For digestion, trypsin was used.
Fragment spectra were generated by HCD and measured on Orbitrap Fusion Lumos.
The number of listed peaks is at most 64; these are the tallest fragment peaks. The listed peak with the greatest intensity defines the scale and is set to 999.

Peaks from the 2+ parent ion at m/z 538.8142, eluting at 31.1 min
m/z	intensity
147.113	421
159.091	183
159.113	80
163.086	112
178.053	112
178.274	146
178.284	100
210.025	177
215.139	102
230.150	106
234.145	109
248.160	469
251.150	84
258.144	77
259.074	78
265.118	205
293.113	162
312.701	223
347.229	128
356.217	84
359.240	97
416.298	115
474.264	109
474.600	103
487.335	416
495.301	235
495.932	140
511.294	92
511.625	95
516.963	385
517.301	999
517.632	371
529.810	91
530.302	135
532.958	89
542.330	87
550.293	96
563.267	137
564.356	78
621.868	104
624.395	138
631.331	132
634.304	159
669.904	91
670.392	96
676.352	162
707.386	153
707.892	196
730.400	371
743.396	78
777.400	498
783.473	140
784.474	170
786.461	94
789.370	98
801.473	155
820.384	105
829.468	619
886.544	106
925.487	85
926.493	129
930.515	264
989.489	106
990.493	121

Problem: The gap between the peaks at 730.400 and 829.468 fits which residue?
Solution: It works out to 99.068, which fits valine (V) (residue mass 99.068).

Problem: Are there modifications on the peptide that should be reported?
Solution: Yes, it has carbamylation on the N-terminus.

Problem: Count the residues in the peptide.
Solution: It has 9 residues.

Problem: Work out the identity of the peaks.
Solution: y1 147.113, y2 248.160, y3 347.229, y8 886.544, b5 631.331, b6 730.400, b7 829.468, b8 930.515, y2-H2O 230.150, y4-NH3(2+) 215.139, a1 163.086, a7 801.473, prec-H2O(2+) 529.810, prec-NH3(2+) 530.302

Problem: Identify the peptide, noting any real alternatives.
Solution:
1. [Carbamyl]-FANRVVVTK [0.85]
2. something unlisted [0.15]

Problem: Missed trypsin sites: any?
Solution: 1: after R4.

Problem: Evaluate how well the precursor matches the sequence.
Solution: Theoretical m/z 538.8142; mass error 0.0 ppm.

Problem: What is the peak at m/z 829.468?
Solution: m/z 829.468 is b7: the first 7 residues (FANRVVV), charge 1+.